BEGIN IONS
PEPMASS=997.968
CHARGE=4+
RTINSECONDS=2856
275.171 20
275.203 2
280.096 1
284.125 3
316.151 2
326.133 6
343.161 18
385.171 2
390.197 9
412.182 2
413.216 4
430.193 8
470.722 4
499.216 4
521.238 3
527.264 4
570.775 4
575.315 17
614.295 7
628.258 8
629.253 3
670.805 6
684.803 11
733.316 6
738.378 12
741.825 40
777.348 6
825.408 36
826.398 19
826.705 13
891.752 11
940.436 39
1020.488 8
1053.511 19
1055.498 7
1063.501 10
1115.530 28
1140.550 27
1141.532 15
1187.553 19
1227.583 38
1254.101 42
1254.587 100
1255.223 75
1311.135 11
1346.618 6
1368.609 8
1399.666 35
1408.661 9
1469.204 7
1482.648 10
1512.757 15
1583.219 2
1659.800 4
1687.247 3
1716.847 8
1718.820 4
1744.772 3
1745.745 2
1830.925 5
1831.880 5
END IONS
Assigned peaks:
  1254.587 y37+++
  1254.101 y25++
  741.825 b14++
  940.436 y9+
  1227.583 y12+
  825.408 y8+
  1399.666 y14+
  1140.550 y11+
  275.171 y3+
  1053.511 y10+
  343.161 b3+
  575.315 y6+
  1512.757 y15+
  738.378 y7+
  684.803 b13++
  1311.135 y26++
  1482.648 b14+
  390.197 y4+
  1716.847 y17+
  430.193 b4+
  1368.609 b13+
  628.258 b6-H2O+
  1055.498 b31+++
  614.295 y12++
  777.348 b23+++
  326.133 b3-NH3+
  733.316 b14-NH3++
  570.775 y11++
  527.264 y10++
  499.216 b5-H2O+
  470.722 y9++
  412.182 b4-H2O+
  316.151 internal-IDS
Assignment: NIDSSEGVEKDGHNPTGNGLHNGFLTASSLDSYGKDGAK
Match confidence: 90%
Explained intensity: 68%
Measured neutral mass: 3987.843 Da
Order not fixed by the main ion series: N1-I2, S5-H13, P15-N22, T26-A27, G34-K35, G37-K39

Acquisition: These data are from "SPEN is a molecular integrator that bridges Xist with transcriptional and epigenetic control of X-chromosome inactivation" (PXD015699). Source species: Mus musculus. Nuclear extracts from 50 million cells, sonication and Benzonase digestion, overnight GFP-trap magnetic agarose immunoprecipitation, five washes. Experimental condition: material: nuclear extract; extract: GFP-trap immunoprecipitate. The peptides result from digestion with trypsin. Fragmentation: HCD; instrument: Q Exactive HF-X.